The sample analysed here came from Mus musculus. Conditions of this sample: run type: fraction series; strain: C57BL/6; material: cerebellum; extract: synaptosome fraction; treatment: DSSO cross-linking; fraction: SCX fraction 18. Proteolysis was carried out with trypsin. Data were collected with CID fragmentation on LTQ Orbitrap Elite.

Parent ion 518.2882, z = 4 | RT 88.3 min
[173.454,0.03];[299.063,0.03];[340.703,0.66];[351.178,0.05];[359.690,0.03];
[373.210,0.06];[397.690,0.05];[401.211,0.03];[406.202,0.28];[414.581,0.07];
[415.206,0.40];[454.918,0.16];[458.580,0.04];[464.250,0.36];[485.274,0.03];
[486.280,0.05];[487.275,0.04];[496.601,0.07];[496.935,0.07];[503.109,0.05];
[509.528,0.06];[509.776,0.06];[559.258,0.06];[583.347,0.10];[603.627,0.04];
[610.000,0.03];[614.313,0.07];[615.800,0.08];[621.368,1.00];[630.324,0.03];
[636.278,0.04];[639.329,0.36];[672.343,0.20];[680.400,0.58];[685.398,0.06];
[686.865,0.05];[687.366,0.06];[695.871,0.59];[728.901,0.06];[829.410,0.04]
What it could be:
1. NKLEESQPTHLIPPLPEK 99%
Molecular formula: C93H152N24O29; Calculated monoisotopic mass: 2069.1157 Da; Mass error: +3.9 ppm; Backbone bonds with an ion: 9 of 17; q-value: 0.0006; Protein match: Sorting nexin-30 (Snx30, Q8CE50); Residues whose order the peaks leave open: N1-K2, L3-E4, P8-L11, P14-L15, P16-K18
Identified fragments:
340.703,y6++
351.178,b6++
373.210,y3
406.202,b7-H2O++
414.581,y11+++
415.206,b7++
464.250,b12+++
485.274,b4
486.280,y13+++
496.601,b13+++
496.935,b13+++ 13C
583.347,y5
610.000,y16+++
614.313,b5
621.368,y11++
630.324,b11-H2O++
639.329,b11++
680.400,y6
685.398,y12++
686.865,b12-H2O++
687.366,b12-H2O++ 13C
695.871,b12++
829.410,b7